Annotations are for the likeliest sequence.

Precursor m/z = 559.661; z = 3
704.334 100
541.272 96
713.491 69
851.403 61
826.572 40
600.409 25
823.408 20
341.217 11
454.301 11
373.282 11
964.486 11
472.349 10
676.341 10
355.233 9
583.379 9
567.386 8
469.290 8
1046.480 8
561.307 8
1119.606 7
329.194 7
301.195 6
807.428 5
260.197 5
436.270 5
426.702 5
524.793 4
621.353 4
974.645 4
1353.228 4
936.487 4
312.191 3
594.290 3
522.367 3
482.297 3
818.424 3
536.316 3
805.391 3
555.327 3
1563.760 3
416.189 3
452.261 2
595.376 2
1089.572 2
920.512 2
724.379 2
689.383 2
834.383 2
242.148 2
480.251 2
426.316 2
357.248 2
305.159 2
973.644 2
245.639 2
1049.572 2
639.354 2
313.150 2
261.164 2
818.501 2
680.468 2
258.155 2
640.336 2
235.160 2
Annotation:
260.197: y2
373.282: y3
472.349: y4
600.409: y5
713.491: y6
357.248: y6++
826.572: y7
973.644: y8
258.155: b2
329.194: b3
541.272: b5
704.334: b6
851.403: b7
964.486: b8
583.379: y5-NH3
834.383: b7-NH3
301.195: a3
676.341: a6
823.408: a7
936.487: a8
242.148: internal LQ
341.217: internal LQV
355.233: internal LLQ
454.301: internal LLQV
Peptide candidates:
- RTAPDYFLLQVLLK, 99%
Monoisotopic mass: 1675.9661 Da; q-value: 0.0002; Protein's organism: Mus musculus

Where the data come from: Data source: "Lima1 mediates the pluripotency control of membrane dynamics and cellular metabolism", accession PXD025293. organism=Mus musculus. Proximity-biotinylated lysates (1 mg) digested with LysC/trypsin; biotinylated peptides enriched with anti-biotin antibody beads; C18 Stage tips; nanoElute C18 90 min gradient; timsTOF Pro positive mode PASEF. Sample conditions: treatment: proximity-dependent biotinylation of Lima1 interactors; extract: anti-biotin antibody enrichment of biotinylated peptides. Digested with trypsin. The instrument used was timsTOF Pro. These are deconvoluted peaks, so an ion of higher charge, the precursor included, can appear at its 1+ m/z.